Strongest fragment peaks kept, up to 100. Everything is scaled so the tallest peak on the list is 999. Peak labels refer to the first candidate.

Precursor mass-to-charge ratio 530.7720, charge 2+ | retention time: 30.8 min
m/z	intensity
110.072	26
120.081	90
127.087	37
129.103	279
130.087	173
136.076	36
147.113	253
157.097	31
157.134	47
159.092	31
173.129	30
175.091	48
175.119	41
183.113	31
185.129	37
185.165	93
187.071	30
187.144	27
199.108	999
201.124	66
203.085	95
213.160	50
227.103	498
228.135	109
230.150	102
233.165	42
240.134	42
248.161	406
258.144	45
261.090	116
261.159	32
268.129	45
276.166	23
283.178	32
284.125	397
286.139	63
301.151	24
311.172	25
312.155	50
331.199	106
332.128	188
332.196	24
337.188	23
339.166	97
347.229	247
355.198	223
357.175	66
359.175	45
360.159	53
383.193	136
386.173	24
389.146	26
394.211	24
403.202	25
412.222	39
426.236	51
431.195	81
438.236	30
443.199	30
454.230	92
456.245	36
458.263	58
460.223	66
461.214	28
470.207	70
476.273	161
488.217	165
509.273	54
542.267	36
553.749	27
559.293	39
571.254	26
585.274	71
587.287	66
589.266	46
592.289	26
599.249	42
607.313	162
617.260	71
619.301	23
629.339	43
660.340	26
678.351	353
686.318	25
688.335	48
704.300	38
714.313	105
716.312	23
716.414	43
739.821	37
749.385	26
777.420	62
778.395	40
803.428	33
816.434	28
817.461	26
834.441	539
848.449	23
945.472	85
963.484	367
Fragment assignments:
147.113 → y(1) +K
248.161 → y(2) +T
347.229 → y(3) +V
476.273 → y(4) +E
607.313 → y(5) +M
678.351 → y(6) +A
777.420 → y(7) +V
834.441 → y(8) +G
963.484 → y(9) +E
227.103 → b(2) +PE
284.125 → b(3) +G
383.193 → b(4) +V
454.230 → b(5) +A
585.274 → b(6) +M
714.313 → b(7) +E
129.103 → y(1)-H2O
130.087 → y(1)-NH3
230.150 → y(2)-H2O
458.263 → y(4)-H2O
660.340 → y(6)-H2O
816.434 → y(8)-H2O
945.472 → y(9)-H2O
199.108 → a(2)
355.198 → a(4)
426.236 → a(5)
686.318 → a(7)
157.097 → int(GV)
173.129 → int(VT-CO)
175.091 → int(AM-CO)
183.113 → int(VT-H2O)
187.071 → int(EG)
201.124 → int(VT)
203.085 → int(AM)
228.135 → int(GVA)
261.090 → int(ME)
268.129 → int(EGV-H2O)
286.139 → int(EGV)
332.128 → int(AME)
357.175 → int(EGVA)
359.175 → int(GVAM)
360.159 → int(MEV)
431.195 → int(VAME)
Best hit: PEGVAMEVTK
Confidence in the match: 99%
Close rivals: none
Elemental formula: C45H77N11O16S
Monoisotopic mass: 1059.5270 Da
Intensity explained: 74%
Bonds covered: 9 of 9
Protein's organism: Homo sapiens
Termini: one end was not made by the enzyme
Order not fixed by the main ion series: none

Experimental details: Organism(s): Homo sapiens. Recorded for this sample: strain: HEK293T; material: cells; treatment: bait: NME4. The proteins underwent trypsin digestion. How were the spectra acquired? On Q Exactive HF, using HCD.